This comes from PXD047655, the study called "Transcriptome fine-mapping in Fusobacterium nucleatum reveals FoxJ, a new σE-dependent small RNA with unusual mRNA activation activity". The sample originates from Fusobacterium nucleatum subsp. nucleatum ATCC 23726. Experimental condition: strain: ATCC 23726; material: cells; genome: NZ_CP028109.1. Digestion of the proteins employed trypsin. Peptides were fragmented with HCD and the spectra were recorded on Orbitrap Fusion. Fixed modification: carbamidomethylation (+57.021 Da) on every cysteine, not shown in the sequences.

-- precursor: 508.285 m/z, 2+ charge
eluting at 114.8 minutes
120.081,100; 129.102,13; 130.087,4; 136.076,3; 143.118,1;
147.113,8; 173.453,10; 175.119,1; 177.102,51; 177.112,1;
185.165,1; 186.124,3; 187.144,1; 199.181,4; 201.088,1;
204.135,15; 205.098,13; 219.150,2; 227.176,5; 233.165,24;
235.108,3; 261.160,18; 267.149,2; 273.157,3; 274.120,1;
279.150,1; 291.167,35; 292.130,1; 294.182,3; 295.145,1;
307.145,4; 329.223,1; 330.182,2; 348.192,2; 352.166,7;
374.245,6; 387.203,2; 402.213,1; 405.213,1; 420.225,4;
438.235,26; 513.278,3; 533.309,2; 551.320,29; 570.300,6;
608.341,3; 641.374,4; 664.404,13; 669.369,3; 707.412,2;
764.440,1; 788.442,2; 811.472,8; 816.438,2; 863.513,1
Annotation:
- y1, 147.11
- y2, 204.14
- y3, 291.17
- y4, 438.24
- y5, 551.32
- y6, 664.40
- y7, 811.47
- b2, 205.10
- b3, 352.17
- y1-H2O, 129.10
- y1-NH3, 130.09
- y2-H2O, 186.12
- y3-H2O, 273.16
- y4-H2O, 420.23
- y5-H2O, 533.31
- a2, 177.10
- internal IL-CO, 199.18
- internal IL, 227.18
- internal FI-CO, 233.17
- internal FS, 235.11
- internal FI, 261.16
- internal FF-CO, 267.15
- internal FSG-H2O, 274.12
- internal FSG, 292.13
- internal FF, 295.15
- internal LFS-H2O, 330.18
- internal LFS, 348.19
- internal FIL, 374.25
- internal LFSG, 405.21
- F immonium, 120.08
Interpretation: GFFILFSGK
Reliability: high, 99%
Formula: C52H74N10O11 | Calculated monoisotopic mass: 1014.5539 Da | Intensity explained: 87% | Bonds covered: 7 of 8 | Protein: RIP metalloprotease RseP (rseP, D5RBS8) | Species: Fusobacterium nucleatum | Measured neutral mass: 1014.555 Da